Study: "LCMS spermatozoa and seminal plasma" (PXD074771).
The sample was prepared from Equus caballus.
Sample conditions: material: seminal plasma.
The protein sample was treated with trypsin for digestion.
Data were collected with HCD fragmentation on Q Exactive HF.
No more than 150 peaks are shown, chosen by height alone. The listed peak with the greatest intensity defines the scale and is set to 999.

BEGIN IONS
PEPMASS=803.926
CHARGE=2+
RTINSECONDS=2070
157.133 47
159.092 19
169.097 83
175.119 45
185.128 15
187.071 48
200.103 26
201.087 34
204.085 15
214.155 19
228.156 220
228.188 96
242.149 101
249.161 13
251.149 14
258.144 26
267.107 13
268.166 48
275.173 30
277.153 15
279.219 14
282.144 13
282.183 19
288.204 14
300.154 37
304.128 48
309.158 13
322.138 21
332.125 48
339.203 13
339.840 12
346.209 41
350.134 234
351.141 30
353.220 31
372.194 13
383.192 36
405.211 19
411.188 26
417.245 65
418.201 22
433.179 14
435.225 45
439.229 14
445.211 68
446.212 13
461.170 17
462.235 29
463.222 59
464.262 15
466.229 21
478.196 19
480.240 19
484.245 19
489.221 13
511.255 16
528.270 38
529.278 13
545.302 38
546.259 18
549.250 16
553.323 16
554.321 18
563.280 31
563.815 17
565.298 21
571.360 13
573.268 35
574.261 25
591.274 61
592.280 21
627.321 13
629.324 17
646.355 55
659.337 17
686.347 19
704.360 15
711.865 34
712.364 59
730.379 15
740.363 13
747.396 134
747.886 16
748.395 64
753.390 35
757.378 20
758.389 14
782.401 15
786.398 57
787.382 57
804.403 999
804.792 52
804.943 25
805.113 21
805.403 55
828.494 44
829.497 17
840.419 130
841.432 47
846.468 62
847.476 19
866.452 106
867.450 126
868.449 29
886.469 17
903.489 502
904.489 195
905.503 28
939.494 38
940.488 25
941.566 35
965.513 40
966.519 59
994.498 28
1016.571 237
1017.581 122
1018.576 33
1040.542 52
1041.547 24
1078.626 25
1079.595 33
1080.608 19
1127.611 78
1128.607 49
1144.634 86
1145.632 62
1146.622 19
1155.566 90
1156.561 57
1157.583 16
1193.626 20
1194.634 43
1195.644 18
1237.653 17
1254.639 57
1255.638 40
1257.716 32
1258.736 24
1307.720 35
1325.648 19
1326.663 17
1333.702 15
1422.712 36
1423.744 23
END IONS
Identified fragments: {"275.17": "y2", "346.21": "y3", "417.25": "y4", "545.30": "y5", "646.36": "y6", "747.40": "y7", "846.47": "y8", "903.49": "y9", "1016.57": "y10", "1144.63": "y11", "1257.72": "y12", "187.07": "b2", "350.13": "b3", "463.22": "b4", "591.27": "b5", "704.36": "b6", "258.14": "y2-17", "528.27": "y5-17", "629.32": "y6-17", "730.38": "y7-17", "886.47": "y9-17", "1127.61": "y11-17", "563.82": "y11-18^2", "332.13": "b3-18", "445.21": "b4-18", "573.27": "b5-18", "686.35": "b6-18", "322.14": "a3", "435.23": "a4", "563.28": "a5", "200.10": "internal QA", "214.16": "internal LQ-28", "242.15": "internal LQ", "249.16": "internal YL-28", "277.15": "internal YL", "405.21": "internal YLQ", "462.24": "internal GYLQ", "351.14": "b3 M+1", "446.21": "b4-18 M+1", "529.28": "y5-17 M+1", "592.28": "b5 M+1", "748.40": "y7 M+1", "847.48": "y8 M+1", "904.49": "y9 M+1", "1017.58": "y10 M+1", "1018.58": "y10 M+2", "1128.61": "y11-17 M+1", "1145.63": "y11 M+1"}
Best candidate: EGYLQIGVTTQAAQK - almost certain, 99%
Formula: C70H115N19O24
Theoretical neutral mass: 1605.8362 Da
Order taken from the database: E1-G2, Q14-K15